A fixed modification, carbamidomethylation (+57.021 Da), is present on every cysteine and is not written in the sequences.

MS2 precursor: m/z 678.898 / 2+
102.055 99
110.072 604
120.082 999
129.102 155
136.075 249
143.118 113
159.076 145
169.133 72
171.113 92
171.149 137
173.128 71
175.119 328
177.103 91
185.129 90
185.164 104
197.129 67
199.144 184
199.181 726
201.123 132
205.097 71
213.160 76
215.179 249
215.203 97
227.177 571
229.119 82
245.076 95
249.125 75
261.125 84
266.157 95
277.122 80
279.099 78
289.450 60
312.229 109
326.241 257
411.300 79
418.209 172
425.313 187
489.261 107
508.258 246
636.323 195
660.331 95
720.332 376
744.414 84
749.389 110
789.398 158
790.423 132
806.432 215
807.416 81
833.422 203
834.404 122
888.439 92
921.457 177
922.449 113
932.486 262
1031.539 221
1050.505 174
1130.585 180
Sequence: LIVVVLPDFGER
Match probability: 99%
Modifications: none
Chemical formula: C64H105N15O17
Matched intensity: 52%
Cleavages seen: 7 of 11
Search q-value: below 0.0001
Organism: Mycobacterium tuberculosis
Measured neutral mass: 1355.781 Da
Fragment matches: 175.119 = y1, 508.258 = y4, 720.332 = y6, 833.422 = y7, 932.486 = y8, 1031.539 = y9, 227.177 = b2, 326.241 = b3, 425.313 = b4, 199.181 = a2, 171.149 = int(VV-CO), 177.103 = int(FG-CO), 185.164 = int(IV-CO), 199.144 = int(VV), 205.097 = int(FG), 213.160 = int(IV), 312.229 = int(IVV), 411.300 = int(IVVV), 102.055 = imm E, 120.082 = imm F
Probably co-isolated: TGFEDGLFAGWR (2+, m/z 678.32): 159.076 = b2, 489.261 = y4, 636.323 = y5, 806.432 = y7, 921.457 = y8, 1050.505 = y9

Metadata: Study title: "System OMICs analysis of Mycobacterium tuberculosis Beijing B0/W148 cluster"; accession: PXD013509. Sample species: Mycobacterium tuberculosis. The digesting enzyme was trypsin. Acquisition was done on Q Exactive.